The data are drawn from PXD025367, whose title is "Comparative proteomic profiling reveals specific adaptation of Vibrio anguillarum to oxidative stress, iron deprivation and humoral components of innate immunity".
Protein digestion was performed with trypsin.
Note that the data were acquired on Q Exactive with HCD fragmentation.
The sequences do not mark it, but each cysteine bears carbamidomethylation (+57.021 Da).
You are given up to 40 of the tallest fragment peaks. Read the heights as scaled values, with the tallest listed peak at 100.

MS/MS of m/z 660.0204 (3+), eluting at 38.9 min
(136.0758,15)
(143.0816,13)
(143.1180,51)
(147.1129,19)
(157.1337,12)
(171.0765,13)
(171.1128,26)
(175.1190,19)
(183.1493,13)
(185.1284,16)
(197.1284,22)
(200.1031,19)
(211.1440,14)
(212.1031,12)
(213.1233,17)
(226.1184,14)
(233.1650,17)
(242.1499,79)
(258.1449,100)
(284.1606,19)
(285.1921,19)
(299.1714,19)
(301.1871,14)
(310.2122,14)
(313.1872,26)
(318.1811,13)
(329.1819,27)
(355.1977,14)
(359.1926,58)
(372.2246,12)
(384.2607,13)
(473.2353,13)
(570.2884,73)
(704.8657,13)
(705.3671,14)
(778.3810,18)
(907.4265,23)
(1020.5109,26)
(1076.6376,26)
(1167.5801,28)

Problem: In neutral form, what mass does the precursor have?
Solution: The expression (m/z − 1.00728) × 3 evaluates to 1977.039 Da.

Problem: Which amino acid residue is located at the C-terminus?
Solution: Lysine, written K.

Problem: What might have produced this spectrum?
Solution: SGLAAGIAGLFIEAHPNPDK
Conf.: 99%

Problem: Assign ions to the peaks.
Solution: {"internal-AA": 143.08, "internal-GL-CO": 143.12, "y_1": 147.11, "internal-LA-CO": 157.13, "internal-GL": 171.11, "internal-LA": 185.13, "internal-AAG": 200.10, "internal-PN": 212.10, "internal-GLA": 242.15, "b_3": 258.14, "internal-GIAG": 299.17, "a_4": 301.19, "internal-GLAA": 313.19, "internal-GLF": 318.18, "b_4": 329.18, "y_3": 359.19, "y_4": 473.24, "y_5": 570.29, "y_13²⁺": 704.87, "y_13²⁺ 13C": 705.37, "y_7": 778.38, "y_8": 907.43, "y_9": 1020.51, "y_10": 1167.58}

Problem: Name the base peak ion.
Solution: m/z 258.1449: b_3, the first 3 residues (SGL), charge 1+.

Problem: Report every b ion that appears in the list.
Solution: b3 and b4.

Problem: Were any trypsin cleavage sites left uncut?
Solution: No site was missed.

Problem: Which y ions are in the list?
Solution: y1, y3, y4, y5, y7, y8, y9, y10 and y13.